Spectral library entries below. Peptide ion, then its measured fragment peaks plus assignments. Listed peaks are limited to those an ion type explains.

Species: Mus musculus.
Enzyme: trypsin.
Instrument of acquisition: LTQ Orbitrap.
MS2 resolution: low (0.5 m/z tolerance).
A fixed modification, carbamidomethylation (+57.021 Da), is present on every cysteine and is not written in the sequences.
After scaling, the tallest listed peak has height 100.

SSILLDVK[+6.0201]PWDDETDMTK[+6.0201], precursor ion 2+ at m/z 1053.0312
385.2 4 y(3)
401.1 3 b(4)
496.3 3 b(5)-18
514.2 4 b(5)
601.1 4 y(5)
611.2 9 b(6)-18
629.3 6 b(6)
710.2 9 b(7)-18
728.4 7 b(7)
729.2 3 b(7)+i
730.3 13 y(6)
845.2 24 y(7)
846.2 8 y(7)+i
960.2 7 y(8)
1145.6 3 b(10)
1146.5 4 y(9)
1225.4 6 y(10)-18
1242.7 11 b(11)-18
1243.4 100 y(10)
1244.3 56 y(10)+i
1260.6 12 b(11)
1261.6 7 b(11)+i
1359.4 8 y(11)-18
1375.5 7 b(12)
1377.5 31 y(11)
1378.4 17 y(11)+i
1458.5 7 y(12)-18
1459.3 3 y(12)-18+i
1476.5 38 y(12)
1477.5 23 y(12)+i
1591.4 16 y(13)
1592.5 9 y(13)+i
1704.8 4 y(14)
1705.7 3 y(14)+i
1720.6 7 b(15)
1721.6 7 b(15)+i
Estimated confidence: 99%

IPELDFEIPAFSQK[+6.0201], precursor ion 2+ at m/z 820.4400
453.2 7 b(4)
515.3 7 y(4)
568.2 13 b(5)
683.3 100 y(6)
697.4 8 b(6)-18
754.9 13 y(13)-18(2+)
764.0 39 y(13)(2+)
811.3 95 prec-18(2+)
844.2 33 b(7)
925.3 16 y(8)
957.3 21 b(8)
1187.3 30 y(10)
1300.5 22 y(11)
1429.6 11 y(12)
Estimated confidence: 99%

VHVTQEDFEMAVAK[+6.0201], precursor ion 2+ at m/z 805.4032
237.2 18 b(2)
318.3 5 b(3)-18
336.4 25 b(3)
419.2 5 b(4)-18
437.4 5 b(4)
525.5 6 y(5)
547.2 3 b(5)-18
565.1 6 b(5)
654.4 4 y(6)
694.3 15 b(6)
755.8 37 y(13)(2+)
916.5 15 y(8)
956.5 4 b(8)
1045.5 25 y(9)
1085.4 9 b(9)
1173.3 17 y(10)
1216.5 6 b(10)
1274.5 100 y(11)
1287.6 11 b(11)
1355.7 8 y(12)-18
1368.6 3 b(12)-18
1373.8 70 y(12)
1386.6 18 b(12)
Estimated confidence: 99%